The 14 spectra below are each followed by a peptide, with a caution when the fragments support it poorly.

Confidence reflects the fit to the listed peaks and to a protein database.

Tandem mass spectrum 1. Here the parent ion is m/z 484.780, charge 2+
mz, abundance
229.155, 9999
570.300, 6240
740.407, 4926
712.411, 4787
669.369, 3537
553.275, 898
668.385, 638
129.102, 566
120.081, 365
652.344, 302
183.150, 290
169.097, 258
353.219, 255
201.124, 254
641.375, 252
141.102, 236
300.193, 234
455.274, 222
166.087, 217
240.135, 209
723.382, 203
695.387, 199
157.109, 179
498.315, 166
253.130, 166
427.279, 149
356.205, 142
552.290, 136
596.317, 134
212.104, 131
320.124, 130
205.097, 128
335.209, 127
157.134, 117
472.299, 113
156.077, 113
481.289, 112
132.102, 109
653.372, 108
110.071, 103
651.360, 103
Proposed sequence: RQAVDVAPL [near certain, 99%]
Fragment ions:
m/z 132.102: y1
m/z 141.102: AP-CO internal
m/z 169.097: AP internal
m/z 229.155: y2
m/z 300.193: y3
m/z 356.205: b3
m/z 427.279: a4
m/z 455.274: b4
m/z 552.290: b5-H2O
m/z 553.275: b5-NH3
m/z 570.300: b5
m/z 641.375: a6
m/z 651.360: b6-H2O
m/z 652.344: b6-NH3
m/z 669.369: b6
m/z 712.411: a7
m/z 723.382: b7-NH3
m/z 740.407: b7

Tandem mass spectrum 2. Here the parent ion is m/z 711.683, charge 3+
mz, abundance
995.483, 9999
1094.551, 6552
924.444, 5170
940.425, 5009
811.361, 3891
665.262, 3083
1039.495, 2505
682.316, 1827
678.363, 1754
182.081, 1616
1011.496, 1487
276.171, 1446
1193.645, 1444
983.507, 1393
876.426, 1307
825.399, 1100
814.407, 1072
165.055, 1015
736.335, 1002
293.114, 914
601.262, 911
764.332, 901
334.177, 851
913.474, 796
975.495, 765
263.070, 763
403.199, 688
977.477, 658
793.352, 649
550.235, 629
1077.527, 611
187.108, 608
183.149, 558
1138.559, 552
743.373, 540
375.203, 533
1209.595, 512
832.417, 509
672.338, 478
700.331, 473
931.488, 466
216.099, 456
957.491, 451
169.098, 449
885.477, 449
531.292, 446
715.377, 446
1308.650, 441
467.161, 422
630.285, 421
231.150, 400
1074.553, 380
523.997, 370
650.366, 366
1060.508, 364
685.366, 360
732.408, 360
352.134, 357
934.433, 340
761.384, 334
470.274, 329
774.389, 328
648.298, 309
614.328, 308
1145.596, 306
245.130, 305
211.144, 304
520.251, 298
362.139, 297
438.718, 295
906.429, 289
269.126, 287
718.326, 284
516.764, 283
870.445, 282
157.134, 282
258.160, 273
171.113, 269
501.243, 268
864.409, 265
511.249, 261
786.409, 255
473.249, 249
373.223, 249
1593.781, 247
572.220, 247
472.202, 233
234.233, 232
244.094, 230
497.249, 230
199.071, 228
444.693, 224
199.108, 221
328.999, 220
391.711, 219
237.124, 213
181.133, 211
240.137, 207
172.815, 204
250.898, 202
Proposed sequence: KFPTGFM(ox)DVVAIERTNEY [near certain, 99%]
Fragment ions:
m/z 171.113: VA internal
m/z 182.081: y1
m/z 199.108: PT internal
m/z 216.099: TN internal
m/z 244.094: NE internal
m/z 245.130: FP internal
m/z 258.160: b2-H2O
m/z 263.070: M(ox)D internal
m/z 276.171: b2
m/z 293.114: y2-H2O
m/z 352.134: GFM(ox) internal
m/z 362.139: M(ox)DV internal
m/z 373.223: b3
m/z 403.199: FPTG internal
m/z 467.161: GFM(ox)D internal
m/z 470.274: AIER internal
m/z 501.243: ERTN internal
m/z 511.249: b9-H2O^2
m/z 520.251: b9^2
m/z 531.292: b5
m/z 550.235: PTGFM(ox) internal
m/z 650.366: a6
m/z 665.262: PTGFM(ox)D internal
m/z 678.363: b6
m/z 682.316: y5
m/z 793.352: y6-H2O
m/z 811.361: y6
m/z 825.399: b7
m/z 876.426: b8-CH4SO
m/z 906.429: y7-H2O
m/z 924.444: y7
m/z 940.425: b8
m/z 975.495: b9-CH4SO
m/z 977.477: y8-H2O
m/z 995.483: y8
m/z 1011.496: a9
m/z 1039.495: b9
m/z 1077.527: y9-NH3
m/z 1094.551: y9
m/z 1138.559: b10
m/z 1145.596: b11-CH4SO
m/z 1209.595: b11
m/z 1308.650: y11

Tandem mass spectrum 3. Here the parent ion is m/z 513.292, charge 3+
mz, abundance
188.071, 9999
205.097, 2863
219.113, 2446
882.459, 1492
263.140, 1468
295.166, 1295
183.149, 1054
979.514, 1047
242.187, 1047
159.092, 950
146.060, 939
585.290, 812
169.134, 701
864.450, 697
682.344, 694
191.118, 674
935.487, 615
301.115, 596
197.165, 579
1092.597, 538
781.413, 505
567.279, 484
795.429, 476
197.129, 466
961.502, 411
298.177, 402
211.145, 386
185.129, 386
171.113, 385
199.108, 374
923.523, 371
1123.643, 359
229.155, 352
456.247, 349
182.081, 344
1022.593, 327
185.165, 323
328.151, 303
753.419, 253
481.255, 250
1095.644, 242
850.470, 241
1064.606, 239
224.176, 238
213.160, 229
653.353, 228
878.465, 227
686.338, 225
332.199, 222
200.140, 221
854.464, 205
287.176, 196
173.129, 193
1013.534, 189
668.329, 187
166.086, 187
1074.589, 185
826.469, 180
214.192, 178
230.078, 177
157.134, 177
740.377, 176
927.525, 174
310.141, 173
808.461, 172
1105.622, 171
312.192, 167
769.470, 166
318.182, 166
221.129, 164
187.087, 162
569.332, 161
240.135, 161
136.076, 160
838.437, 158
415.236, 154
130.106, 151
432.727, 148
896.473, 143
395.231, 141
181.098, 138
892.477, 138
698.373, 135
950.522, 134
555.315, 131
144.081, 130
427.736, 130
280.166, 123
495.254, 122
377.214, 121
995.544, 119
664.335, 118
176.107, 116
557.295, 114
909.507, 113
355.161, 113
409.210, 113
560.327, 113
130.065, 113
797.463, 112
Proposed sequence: KIPTEKEPVTPIW [near certain, 99%]
Fragment ions:
m/z 159.092: immonium W
m/z 187.087: y1-H2O
m/z 205.097: y1
m/z 214.192: a2
m/z 224.176: b2-H2O
m/z 242.187: b2
m/z 318.182: y2
m/z 415.236: y3
m/z 569.332: b5
m/z 808.461: b7-H2O
m/z 826.469: b7
m/z 923.523: b8
m/z 1022.593: b9
m/z 1095.644: a10
m/z 1105.622: b10-H2O
m/z 1123.643: b10

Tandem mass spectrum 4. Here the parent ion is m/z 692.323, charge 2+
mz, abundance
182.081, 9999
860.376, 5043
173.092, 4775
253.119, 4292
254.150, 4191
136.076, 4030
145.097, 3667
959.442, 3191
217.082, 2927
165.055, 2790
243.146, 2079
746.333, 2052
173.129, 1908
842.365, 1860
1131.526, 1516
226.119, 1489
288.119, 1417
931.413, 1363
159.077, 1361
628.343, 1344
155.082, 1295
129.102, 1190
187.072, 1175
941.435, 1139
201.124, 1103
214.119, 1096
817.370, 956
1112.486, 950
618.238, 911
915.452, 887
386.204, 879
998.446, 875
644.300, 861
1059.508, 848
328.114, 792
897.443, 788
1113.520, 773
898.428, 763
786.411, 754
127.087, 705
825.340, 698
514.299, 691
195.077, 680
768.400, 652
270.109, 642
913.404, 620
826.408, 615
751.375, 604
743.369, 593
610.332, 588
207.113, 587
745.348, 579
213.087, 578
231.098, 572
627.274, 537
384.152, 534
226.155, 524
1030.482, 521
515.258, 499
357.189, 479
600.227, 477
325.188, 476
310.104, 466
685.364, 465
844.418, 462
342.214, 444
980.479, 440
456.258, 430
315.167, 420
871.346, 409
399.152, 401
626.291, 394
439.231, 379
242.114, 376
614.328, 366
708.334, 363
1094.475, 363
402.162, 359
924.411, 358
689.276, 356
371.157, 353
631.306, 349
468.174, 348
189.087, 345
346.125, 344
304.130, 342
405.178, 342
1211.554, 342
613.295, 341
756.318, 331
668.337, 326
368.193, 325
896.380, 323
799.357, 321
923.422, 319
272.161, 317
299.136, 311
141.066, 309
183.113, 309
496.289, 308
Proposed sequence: ATVNKNGTETDAY [near certain, 99%]
Fragment ions:
m/z 136.076: immonium Y
m/z 141.066: GT-H2O internal
m/z 145.097: a2
m/z 155.082: b2-H2O
m/z 159.077: GT internal
m/z 173.092: b2
m/z 173.129: TV-CO internal
m/z 182.081: y1
m/z 183.113: TV-H2O internal
m/z 187.072: DA internal
m/z 189.087: TD-CO internal
m/z 201.124: TV internal
m/z 213.087: TE-H2O internal
m/z 214.119: VN internal
m/z 217.082: TD internal
m/z 231.098: TE internal
m/z 243.146: NK internal
m/z 253.119: y2
m/z 254.150: b3-H2O
m/z 270.109: GTE-H2O internal
m/z 272.161: b3
m/z 288.119: GTE internal
m/z 315.167: TVN internal
m/z 328.114: ETD-H2O internal
m/z 342.214: VNK internal
m/z 346.125: ETD internal
m/z 357.189: NKN internal
m/z 368.193: b4-H2O
m/z 386.204: b4
m/z 402.162: NGTE internal
m/z 456.258: VNKN internal
m/z 496.289: b5-H2O
m/z 514.299: b5
m/z 610.332: b6-H2O
m/z 628.343: b6
m/z 668.337: b7-NH3
m/z 685.364: b7
m/z 768.400: b8-H2O
m/z 786.411: b8
m/z 897.443: b9-H2O
m/z 898.428: b9-NH3
m/z 915.452: b9
m/z 998.446: y9
m/z 1094.475: y10-H2O
m/z 1112.486: y10
m/z 1113.520: b11-H2O
m/z 1131.526: b11
m/z 1211.554: y11

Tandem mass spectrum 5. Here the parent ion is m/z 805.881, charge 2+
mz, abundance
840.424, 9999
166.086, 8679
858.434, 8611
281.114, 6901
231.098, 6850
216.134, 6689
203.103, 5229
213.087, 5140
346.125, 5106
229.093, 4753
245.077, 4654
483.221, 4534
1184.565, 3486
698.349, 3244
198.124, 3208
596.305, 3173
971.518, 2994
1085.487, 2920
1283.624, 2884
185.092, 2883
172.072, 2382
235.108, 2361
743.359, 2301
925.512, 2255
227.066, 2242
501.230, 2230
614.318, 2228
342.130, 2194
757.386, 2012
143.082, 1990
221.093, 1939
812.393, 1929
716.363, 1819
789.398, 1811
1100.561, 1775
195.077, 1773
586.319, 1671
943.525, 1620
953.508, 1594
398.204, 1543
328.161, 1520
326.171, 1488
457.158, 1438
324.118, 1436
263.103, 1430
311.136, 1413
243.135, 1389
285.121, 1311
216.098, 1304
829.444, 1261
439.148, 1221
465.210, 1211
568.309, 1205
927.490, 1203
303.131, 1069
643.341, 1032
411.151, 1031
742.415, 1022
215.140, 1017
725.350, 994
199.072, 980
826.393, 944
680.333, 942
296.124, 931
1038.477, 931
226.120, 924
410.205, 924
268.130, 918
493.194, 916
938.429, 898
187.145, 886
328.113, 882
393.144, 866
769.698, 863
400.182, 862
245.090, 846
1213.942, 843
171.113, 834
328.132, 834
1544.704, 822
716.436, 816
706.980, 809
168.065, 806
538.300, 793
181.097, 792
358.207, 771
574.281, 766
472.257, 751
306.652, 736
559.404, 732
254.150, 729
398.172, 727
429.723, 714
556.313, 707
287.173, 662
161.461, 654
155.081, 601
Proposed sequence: AASKPTSGGTIETEDF [near certain, 99%]
Fragment ions:
m/z 143.082: b2
m/z 166.086: y1
m/z 216.098: GGT internal
m/z 263.103: y2-H2O
m/z 281.114: y2
m/z 287.173: ASK internal
m/z 303.131: TSGG internal
m/z 328.113: TED-H2O internal
m/z 346.125: TED internal
m/z 358.207: b4
m/z 400.182: PTSGG internal
m/z 429.723: b10^2
m/z 493.194: y4-H2O
m/z 501.230: PTSGGT internal
m/z 538.300: b6-H2O
m/z 556.313: b6
m/z 643.341: b7
m/z 757.386: b9
m/z 840.424: b10-H2O
m/z 858.434: b10
m/z 943.525: a11
m/z 953.508: b11-H2O
m/z 971.518: b11
m/z 1100.561: b12

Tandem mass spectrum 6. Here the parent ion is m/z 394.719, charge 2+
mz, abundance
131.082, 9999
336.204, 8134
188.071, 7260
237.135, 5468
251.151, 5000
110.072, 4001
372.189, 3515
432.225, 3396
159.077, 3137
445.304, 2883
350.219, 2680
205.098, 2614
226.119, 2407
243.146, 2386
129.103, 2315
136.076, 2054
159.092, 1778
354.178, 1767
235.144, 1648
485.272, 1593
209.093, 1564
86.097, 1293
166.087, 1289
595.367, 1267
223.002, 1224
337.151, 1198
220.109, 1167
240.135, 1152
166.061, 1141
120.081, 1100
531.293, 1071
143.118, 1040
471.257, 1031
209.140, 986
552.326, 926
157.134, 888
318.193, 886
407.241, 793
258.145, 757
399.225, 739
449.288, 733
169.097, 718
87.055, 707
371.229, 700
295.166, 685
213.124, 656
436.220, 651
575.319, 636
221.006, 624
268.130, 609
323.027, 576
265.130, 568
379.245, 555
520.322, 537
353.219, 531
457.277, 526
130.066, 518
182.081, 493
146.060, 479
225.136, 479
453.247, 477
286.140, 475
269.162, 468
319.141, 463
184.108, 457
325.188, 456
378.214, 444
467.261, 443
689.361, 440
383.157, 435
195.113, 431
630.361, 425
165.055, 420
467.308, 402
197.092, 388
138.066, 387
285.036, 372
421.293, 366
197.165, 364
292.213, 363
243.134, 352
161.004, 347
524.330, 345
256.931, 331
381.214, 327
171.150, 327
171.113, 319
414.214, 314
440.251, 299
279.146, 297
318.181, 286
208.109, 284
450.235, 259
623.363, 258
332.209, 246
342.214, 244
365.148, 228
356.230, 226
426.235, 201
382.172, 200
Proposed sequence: SAVVHLY [likely, 65%] or SVAVNLW [long shot, 15%]
Different peptides fit this precursor.
Fragment ions, taking the likeliest candidate:
m/z 86.097: immonium L/I
m/z 110.072: immonium H
m/z 131.082: a2
m/z 136.076: immonium Y
m/z 159.077: b2
m/z 182.081: y1
m/z 240.135: b3-H2O
m/z 258.145: b3
m/z 295.166: y2
m/z 336.204: VVH internal
m/z 350.219: VHL internal
m/z 407.241: AVVH internal
m/z 414.214: y3-H2O
m/z 432.225: y3
m/z 449.288: VVHL internal
m/z 531.293: y4
m/z 630.361: y5

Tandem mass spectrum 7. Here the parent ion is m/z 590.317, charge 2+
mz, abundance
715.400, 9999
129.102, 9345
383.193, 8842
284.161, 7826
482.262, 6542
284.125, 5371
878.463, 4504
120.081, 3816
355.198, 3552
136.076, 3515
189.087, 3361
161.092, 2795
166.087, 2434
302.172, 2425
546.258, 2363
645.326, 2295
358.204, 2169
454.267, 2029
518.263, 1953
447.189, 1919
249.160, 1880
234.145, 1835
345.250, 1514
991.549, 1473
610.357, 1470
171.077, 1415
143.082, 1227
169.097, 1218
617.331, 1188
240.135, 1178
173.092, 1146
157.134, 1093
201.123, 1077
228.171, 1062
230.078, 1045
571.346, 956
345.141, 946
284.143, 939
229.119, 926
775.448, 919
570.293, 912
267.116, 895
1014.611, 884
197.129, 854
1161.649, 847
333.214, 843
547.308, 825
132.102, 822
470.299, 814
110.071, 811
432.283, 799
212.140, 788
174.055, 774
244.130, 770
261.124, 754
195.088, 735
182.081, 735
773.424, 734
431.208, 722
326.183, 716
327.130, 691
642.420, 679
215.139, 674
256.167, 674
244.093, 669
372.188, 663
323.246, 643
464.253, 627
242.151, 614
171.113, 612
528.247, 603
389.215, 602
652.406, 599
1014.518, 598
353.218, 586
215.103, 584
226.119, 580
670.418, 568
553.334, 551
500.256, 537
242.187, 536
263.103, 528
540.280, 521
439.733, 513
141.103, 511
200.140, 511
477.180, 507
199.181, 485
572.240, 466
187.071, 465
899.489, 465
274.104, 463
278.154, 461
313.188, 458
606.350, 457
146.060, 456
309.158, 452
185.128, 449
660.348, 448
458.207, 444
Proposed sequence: TSIYPADVVKS [near certain, 99%]
Fragment ions:
m/z 136.076: immonium Y
m/z 161.092: a2
m/z 171.077: b2-H2O
m/z 189.087: b2
m/z 234.145: y2
m/z 284.125: PAD internal
m/z 284.161: b3-H2O
m/z 302.172: b3
m/z 333.214: y3
m/z 358.204: y7^2
m/z 383.193: PADV internal
m/z 432.283: y4
m/z 439.733: y8^2
m/z 447.189: YPAD internal
m/z 482.262: PADVV internal
m/z 547.308: y5
m/z 610.357: PADVVK internal
m/z 715.400: y7
m/z 878.463: y8
m/z 991.549: y9

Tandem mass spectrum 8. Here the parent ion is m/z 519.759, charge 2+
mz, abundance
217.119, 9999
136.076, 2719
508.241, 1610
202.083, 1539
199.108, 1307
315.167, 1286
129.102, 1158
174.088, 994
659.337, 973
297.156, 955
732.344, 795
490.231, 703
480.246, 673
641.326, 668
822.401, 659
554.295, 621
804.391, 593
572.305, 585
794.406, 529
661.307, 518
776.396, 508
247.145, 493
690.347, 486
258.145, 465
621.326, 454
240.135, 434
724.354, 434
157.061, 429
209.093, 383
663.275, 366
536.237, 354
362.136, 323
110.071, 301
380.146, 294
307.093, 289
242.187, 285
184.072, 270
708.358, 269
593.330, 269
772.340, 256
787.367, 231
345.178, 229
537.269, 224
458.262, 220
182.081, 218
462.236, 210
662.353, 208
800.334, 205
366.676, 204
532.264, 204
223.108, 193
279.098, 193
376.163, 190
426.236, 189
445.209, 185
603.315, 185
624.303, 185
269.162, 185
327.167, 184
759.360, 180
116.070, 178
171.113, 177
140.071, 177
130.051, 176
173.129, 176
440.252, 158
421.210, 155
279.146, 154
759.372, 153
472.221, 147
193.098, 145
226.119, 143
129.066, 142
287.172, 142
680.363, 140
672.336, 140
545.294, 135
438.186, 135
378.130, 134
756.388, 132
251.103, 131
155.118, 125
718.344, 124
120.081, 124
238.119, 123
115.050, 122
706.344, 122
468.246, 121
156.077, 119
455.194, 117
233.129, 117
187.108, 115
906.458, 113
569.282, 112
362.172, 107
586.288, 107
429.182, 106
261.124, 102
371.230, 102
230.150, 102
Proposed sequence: NSIKESYPT [near certain, 99%]
Fragment ions:
m/z 136.076: immonium Y
m/z 174.088: a2
m/z 184.072: b2-H2O
m/z 199.108: y2-H2O
m/z 202.083: b2
m/z 217.119: y2
m/z 223.108: SY-CO internal
m/z 230.150: KE-CO internal
m/z 233.129: YP-CO internal
m/z 240.135: KE-H2O internal
m/z 242.187: IK internal
m/z 251.103: SY internal
m/z 258.145: KE internal
m/z 261.124: YP internal
m/z 287.172: a3
m/z 297.156: b3-H2O
m/z 315.167: b3
m/z 327.167: KES-H2O internal
m/z 345.178: KES internal
m/z 362.136: ESY-H2O internal
m/z 362.172: y3-H2O
m/z 371.230: IKE internal
m/z 380.146: ESY internal
m/z 426.236: b4-NH3
m/z 458.262: SIKE internal
m/z 508.241: KESY internal
m/z 554.295: b5-H2O
m/z 572.305: b5
m/z 641.326: b6-H2O
m/z 659.337: b6
m/z 706.344: y6-H2O
m/z 724.354: y6
m/z 794.406: a7
m/z 804.391: b7-H2O
m/z 822.401: b7
m/z 906.458: y8-H2O

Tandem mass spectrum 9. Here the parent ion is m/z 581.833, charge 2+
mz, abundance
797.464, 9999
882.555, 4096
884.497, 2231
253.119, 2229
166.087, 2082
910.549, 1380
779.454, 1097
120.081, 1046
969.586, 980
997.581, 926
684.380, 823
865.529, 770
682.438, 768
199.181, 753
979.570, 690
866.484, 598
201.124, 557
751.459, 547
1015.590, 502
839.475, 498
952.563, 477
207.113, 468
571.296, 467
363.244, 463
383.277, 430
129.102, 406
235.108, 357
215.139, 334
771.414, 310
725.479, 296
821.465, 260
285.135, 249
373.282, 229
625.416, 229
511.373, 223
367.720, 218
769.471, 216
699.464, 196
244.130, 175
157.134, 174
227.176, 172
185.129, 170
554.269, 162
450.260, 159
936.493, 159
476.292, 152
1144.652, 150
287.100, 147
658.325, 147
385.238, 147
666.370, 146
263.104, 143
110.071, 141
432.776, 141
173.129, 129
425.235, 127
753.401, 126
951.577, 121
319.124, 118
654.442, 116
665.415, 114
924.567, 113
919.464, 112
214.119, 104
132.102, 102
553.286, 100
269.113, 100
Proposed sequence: LLRKNGDISF [near certain, 99%]
Fragment ions:
m/z 120.081: immonium F
m/z 166.087: y1
m/z 173.129: IS-CO internal
m/z 199.181: a2
m/z 201.124: IS internal
m/z 227.176: b2
m/z 235.108: y2-H2O
m/z 253.119: y2
m/z 287.100: NGD internal
m/z 383.277: b3
m/z 511.373: b4
m/z 625.416: b5
m/z 654.442: a6
m/z 665.415: b6-NH3
m/z 682.438: b6
m/z 769.471: a7
m/z 779.454: b7-H2O
m/z 797.464: b7
m/z 882.555: a8
m/z 910.549: b8
m/z 919.464: y8-NH3
m/z 936.493: y8
m/z 969.586: a9
m/z 979.570: b9-H2O
m/z 997.581: b9

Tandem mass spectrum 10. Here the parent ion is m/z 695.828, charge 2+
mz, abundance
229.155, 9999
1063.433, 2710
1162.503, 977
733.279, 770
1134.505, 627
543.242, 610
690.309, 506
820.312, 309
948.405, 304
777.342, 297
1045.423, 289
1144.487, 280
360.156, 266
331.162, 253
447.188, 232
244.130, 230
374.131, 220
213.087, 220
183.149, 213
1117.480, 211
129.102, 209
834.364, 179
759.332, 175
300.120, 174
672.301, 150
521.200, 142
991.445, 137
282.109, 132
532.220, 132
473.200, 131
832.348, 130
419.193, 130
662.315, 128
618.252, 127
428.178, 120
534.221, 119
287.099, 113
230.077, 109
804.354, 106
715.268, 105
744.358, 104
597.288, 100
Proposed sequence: KDSPDFSGNDVPL [near certain, 99%]
Fragment ions:
m/z 213.087: PD internal
m/z 229.155: y2
m/z 230.077: ND internal
m/z 244.130: b2
m/z 282.109: DSP-H2O internal
m/z 287.099: GND internal
m/z 300.120: DSP internal
m/z 331.162: b3
m/z 360.156: PDF internal
m/z 374.131: SGND internal
m/z 447.188: SPDF internal
m/z 532.220: b10^2
m/z 543.242: b5
m/z 597.288: y6-NH3
m/z 618.252: PDFSGN internal
m/z 662.315: a6
m/z 672.301: b6-H2O
m/z 690.309: b6
m/z 759.332: b7-H2O
m/z 777.342: b7
m/z 834.364: b8
m/z 948.405: b9
m/z 1045.423: b10-H2O
m/z 1063.433: b10
m/z 1134.505: a11
m/z 1144.487: b11-H2O
m/z 1162.503: b11

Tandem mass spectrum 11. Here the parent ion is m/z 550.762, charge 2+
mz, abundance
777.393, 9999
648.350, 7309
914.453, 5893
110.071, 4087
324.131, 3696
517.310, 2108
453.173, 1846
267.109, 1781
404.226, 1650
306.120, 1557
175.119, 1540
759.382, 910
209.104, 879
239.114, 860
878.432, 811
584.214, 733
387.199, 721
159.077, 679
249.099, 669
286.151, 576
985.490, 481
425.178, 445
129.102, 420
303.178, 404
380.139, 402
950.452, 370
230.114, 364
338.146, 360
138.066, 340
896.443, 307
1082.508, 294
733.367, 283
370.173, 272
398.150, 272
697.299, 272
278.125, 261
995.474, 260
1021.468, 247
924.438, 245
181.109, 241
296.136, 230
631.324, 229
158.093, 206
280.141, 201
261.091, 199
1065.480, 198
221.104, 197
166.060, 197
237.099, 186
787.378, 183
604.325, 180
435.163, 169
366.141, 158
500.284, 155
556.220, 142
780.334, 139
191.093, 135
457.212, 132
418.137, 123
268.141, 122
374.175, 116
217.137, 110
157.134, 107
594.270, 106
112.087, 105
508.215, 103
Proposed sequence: DAHEMITQR [near certain, 99%]
Fragment ions:
m/z 110.071: immonium H
m/z 112.087: immonium R-NH3
m/z 158.093: y1-NH3
m/z 159.077: a2
m/z 175.119: y1
m/z 181.109: AH-CO internal
m/z 209.104: AH internal
m/z 230.114: TQ internal
m/z 239.114: HE-CO internal
m/z 249.099: HE-H2O internal
m/z 261.091: EM internal
m/z 267.109: HE internal
m/z 286.151: y2-NH3
m/z 296.136: a3
m/z 303.178: y2
m/z 306.120: b3-H2O
m/z 324.131: b3
m/z 338.146: AHE internal
m/z 374.175: EMI internal
m/z 380.139: HEM-H2O internal
m/z 387.199: y3-NH3
m/z 398.150: HEM internal
m/z 404.226: y3
m/z 425.178: a4
m/z 435.163: b4-H2O
m/z 453.173: b4
m/z 500.284: y4-NH3
m/z 517.310: y4
m/z 556.220: a5
m/z 584.214: b5
m/z 631.324: y5-NH3
m/z 648.350: y5
m/z 697.299: b6
m/z 759.382: y6-H2O
m/z 777.393: y6
m/z 780.334: b7-H2O
m/z 896.443: y7-H2O
m/z 914.453: y7
m/z 985.490: y8

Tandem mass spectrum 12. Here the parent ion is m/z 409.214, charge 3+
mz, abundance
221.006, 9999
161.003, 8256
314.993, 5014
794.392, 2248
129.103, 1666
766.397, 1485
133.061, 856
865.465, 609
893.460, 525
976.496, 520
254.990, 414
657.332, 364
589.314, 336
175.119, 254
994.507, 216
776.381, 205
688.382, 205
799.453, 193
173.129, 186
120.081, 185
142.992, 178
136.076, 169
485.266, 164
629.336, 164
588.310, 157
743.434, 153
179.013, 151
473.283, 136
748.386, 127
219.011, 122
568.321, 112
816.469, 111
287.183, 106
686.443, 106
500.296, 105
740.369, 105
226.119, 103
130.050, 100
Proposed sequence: RKDGAEHVTVN [very likely, 90%]
Fragment ions:
m/z 133.061: y1
m/z 629.336: a6
m/z 657.332: b6
m/z 766.397: a7
m/z 776.381: b7-H2O
m/z 794.392: b7
m/z 865.465: a8
m/z 893.460: b8
m/z 976.496: b9-H2O
m/z 994.507: b9

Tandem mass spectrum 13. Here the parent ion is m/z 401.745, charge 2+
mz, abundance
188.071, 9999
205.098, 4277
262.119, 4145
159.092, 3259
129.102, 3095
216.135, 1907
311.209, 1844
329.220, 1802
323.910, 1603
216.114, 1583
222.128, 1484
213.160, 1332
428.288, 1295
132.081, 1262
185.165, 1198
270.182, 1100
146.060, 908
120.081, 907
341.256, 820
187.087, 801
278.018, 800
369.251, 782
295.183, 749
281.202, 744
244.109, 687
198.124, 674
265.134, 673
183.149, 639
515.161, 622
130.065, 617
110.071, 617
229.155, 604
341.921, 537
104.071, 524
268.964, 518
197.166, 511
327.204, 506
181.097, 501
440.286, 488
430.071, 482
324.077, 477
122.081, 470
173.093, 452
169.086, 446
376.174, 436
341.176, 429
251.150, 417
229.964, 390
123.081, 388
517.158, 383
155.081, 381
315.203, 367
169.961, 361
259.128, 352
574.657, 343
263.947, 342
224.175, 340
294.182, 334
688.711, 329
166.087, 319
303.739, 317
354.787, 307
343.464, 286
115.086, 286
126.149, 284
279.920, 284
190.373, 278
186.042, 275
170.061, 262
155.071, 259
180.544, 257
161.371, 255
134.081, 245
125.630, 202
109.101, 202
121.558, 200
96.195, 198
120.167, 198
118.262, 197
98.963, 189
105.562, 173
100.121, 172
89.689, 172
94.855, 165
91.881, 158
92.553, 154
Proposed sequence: SKLVIGW [near certain, 99%]
Fragment ions:
m/z 159.092: immonium W
m/z 187.087: y1-H2O
m/z 198.124: b2-H2O
m/z 205.098: y1
m/z 216.135: b2
m/z 244.109: y2-H2O
m/z 262.119: y2
m/z 270.182: VIG internal
m/z 311.209: b3-H2O
m/z 329.220: b3
m/z 341.256: KLV internal
m/z 428.288: b4

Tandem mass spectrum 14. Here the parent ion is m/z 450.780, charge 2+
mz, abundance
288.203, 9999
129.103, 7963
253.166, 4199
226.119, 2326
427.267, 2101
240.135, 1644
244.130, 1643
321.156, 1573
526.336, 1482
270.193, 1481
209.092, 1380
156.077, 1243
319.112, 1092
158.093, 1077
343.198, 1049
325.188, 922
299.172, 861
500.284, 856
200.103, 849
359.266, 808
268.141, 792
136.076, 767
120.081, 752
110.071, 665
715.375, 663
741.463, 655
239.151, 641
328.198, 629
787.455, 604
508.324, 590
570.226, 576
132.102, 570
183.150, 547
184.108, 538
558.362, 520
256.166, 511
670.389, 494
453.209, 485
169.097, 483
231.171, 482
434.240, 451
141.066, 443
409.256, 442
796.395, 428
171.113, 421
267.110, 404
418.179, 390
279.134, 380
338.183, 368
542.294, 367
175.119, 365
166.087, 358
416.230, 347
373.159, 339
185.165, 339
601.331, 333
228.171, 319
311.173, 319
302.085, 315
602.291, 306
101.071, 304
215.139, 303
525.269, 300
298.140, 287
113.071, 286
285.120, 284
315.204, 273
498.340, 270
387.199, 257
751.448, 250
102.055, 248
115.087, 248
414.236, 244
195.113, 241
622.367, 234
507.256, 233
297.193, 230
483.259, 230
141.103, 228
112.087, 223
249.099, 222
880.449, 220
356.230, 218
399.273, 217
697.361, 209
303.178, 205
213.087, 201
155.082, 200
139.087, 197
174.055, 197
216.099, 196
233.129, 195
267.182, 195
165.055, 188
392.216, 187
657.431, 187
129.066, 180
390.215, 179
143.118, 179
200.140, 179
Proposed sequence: DKVAQKVL [very likely, 90%]
Fragment ions:
m/z 101.071: immonium Q
m/z 132.102: y1
m/z 226.119: b2-H2O
m/z 231.171: y2
m/z 244.130: b2
m/z 315.204: a3
m/z 325.188: b3-H2O
m/z 343.198: b3
m/z 359.266: y3
m/z 414.236: b4
m/z 525.269: b5-NH3
m/z 542.294: b5
m/z 558.362: y5
m/z 657.431: y6
m/z 670.389: b6
m/z 751.448: b7-H2O

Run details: The sample under study is from Caenorhabditis elegans. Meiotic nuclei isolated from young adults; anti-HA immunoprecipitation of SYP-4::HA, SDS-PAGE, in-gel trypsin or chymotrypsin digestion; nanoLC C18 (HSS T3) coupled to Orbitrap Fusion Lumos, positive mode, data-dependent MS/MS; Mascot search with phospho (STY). Peptides were generated by digestion with chymotrypsin.